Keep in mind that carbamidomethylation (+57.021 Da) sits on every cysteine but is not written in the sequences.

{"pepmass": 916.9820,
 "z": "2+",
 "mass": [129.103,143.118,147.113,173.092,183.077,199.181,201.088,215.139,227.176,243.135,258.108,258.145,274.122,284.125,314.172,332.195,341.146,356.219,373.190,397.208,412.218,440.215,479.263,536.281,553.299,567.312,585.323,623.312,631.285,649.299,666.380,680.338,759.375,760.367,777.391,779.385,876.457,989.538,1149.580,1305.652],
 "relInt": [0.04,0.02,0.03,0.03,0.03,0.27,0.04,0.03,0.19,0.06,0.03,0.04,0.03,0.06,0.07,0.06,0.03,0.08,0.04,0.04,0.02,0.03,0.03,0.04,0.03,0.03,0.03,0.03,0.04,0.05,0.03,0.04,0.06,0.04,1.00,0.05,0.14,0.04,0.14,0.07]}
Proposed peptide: LLEATGVCLVPGSGFGQK, 0.99
PTMs: only the fixed ones
Monoisotopic mass: 1831.9502 Da
Precursor mass error: -0.4 ppm
Cleavages seen: 14 of 17
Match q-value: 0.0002
From protein: Glutamate pyruvate transaminase (SMACR_06144, A0A8S8ZJI5)
Protein positions: 436-453
Precursor neutral mass: 1831.949 Da
Fragment matches: y1 = 147.11 | y3 = 332.20 | y4 = 479.26 | y5 = 536.28 | y6 = 623.31 | y7 = 680.34 | y8 = 777.39 | y9 = 876.46 | y10 = 989.54 | y11 = 1149.58 | y13 = 1305.65 | b2 = 227.18 | b3 = 356.22 | b6 = 585.32 | y1-H2O = 129.10 | y2-NH3 = 258.15 | y8-H2O = 759.38 | y8-NH3 = 760.37 | b6-H2O = 567.31 | b7-H2O = 666.38 | a2 = 199.18 | int(AT) = 173.09 | int(EA-H2O) = 183.08 | int(EA) = 201.09 | int(LE-CO) = 215.14 | int(LE) = 243.14 | int(CL) = 274.12 | int(LEA) = 314.17 | int(VCL) = 373.19

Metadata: The sample analysed here came from Sordaria macrospora. Sample details: material: mycelium, biotin affinity-enriched proteins; medium: Biomalt maize medium. Protein digestion was performed with trypsin. Analysis was carried out on Q Exactive HF. Multiply charged fragments may be listed at their singly charged m/z, since the data were charge-deconvoluted.